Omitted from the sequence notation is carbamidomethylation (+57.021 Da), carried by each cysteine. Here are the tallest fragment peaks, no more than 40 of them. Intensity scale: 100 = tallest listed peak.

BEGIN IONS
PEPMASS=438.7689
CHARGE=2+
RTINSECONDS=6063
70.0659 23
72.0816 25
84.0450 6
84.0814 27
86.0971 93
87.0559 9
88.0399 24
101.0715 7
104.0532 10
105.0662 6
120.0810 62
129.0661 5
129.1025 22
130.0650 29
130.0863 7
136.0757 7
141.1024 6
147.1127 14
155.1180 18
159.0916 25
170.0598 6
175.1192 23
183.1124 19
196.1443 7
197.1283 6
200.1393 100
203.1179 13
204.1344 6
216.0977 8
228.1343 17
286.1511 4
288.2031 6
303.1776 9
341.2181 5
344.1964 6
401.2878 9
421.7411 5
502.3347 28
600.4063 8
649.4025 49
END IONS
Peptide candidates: {"NLFTLIR": "98%"}
Chemical formula: C41H69N11O10 | Precursor error: +0.4 ppm | Explained intensity: 52% | Bonds covered: 5 of 6 | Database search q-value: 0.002 | Neutral mass: 875.523 Da | Order not shown by the fragments: N1-L2
Peak identities: [(86.0971, "imm(L/I)"), (87.0559, "a1"), (120.0810, "imm(F)"), (175.1192, "y1"), (200.1393, "a2"), (228.1343, "b2"), (288.2031, "y2"), (401.2878, "y3"), (502.3347, "y4"), (649.4025, "y5")]

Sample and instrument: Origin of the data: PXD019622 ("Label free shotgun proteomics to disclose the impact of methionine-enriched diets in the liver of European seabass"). Origin (species): Dicentrarchus labrax. Experimental condition: material: liver; time: 85 days of feeding. Cleaved with trypsin. Analysis was carried out on Q Exactive.